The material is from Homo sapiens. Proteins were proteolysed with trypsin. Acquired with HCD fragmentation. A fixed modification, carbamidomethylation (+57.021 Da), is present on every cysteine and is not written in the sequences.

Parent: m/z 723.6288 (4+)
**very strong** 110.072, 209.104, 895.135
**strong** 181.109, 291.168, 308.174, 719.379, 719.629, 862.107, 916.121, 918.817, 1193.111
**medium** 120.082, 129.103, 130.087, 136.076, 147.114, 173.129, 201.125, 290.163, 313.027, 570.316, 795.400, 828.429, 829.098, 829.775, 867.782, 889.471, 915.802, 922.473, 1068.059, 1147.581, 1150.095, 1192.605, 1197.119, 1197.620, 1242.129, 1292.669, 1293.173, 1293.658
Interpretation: HAVTVSYFYDSTRNVYRIISLDGSK - very likely, 90%
Elemental formula: C130H199N35O40
Theoretical neutral mass: 2890.4614 Da
Explained intensity: 83%
Bonds covered: 8 of 24
From protein: Homer protein homolog 1 (HOMER1, Q86YM7)
Protein positions: 30-54
Observed mass: 2890.486 Da
Stretches of unproven order: S6-D10, S11-D22, G23-S24
Explained peaks: {"b2+": 209.104, "imm H": 110.072, "y23+++": 895.135, "y24+++": 918.817, "y22+++": 862.107, "y20++ isotope": 1193.111, "a2+": 181.109, "y3+": 291.168, "prec-NH3++++": 719.379, "prec-NH3++++ isotope": 719.629, "b3+": 308.174, "y20++": 1192.605, "b22+++": 867.782, "b24+++": 915.802, "imm Y": 136.076, "y1+": 147.114, "y15+++": 570.316, "y1-H2O+": 129.103, "internal-VT-CO": 173.129, "b3-H2O+": 290.163, "y22++ isotope": 1293.173, "internal-VT": 201.125, "y21++": 1242.129, "y20+++": 795.400, "y21+++": 828.429, "y1-NH3+": 130.087, "imm F": 120.082, "y22++": 1292.669}